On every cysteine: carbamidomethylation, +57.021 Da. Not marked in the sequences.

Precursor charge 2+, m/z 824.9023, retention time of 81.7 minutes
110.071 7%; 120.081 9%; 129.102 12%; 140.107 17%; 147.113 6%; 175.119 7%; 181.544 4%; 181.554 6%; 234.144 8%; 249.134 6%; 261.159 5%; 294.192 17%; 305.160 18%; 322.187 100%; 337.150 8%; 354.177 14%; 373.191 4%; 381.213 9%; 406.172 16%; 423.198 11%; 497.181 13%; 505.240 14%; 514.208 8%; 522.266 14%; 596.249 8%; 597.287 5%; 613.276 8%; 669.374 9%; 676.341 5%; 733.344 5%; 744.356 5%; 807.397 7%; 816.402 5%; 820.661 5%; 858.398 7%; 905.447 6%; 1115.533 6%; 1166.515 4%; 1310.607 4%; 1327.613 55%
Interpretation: K(+56.03)HPDASVNFSEFSK (confidence 85%)
Modifications: propionylation on K1
Formula: C74H109N19O24
Precursor error: +0.5 ppm
Share of listed intensity explained: 57%
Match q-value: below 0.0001
Source protein: High mobility group protein B1 (HMGB1, P09429)
Position in protein: 30-43
Measured neutral mass: 1647.790 Da
Residues the ladder does not order: K1-H2, P3-D4, A5-V7, S10-E11
Annotation:
y1	147.11
y2	234.14
y3	381.21
y5	597.29
y6	744.36
y7	858.40
y10	1115.53
y12	1327.61
b2	322.19
b8	905.45
y1-H2O	129.10
b2-NH3	305.16
a2	294.19
immonium H	110.07
immonium F	120.08

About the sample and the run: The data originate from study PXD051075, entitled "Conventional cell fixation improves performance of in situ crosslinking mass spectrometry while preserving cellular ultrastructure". Species listed for the study: Escherichia coli and Homo sapiens. The sample: strain: A549; material: cells; treatment: 4% formaldehyde fixation; dose: 1 mM labeling reagent; time: 30 min labeling; medium: Ham's F-12K with 10% FBS. Proteolytic enzyme: trypsin. Mass spectrometer: Orbitrap Eclipse. Fragmentation method: HCD.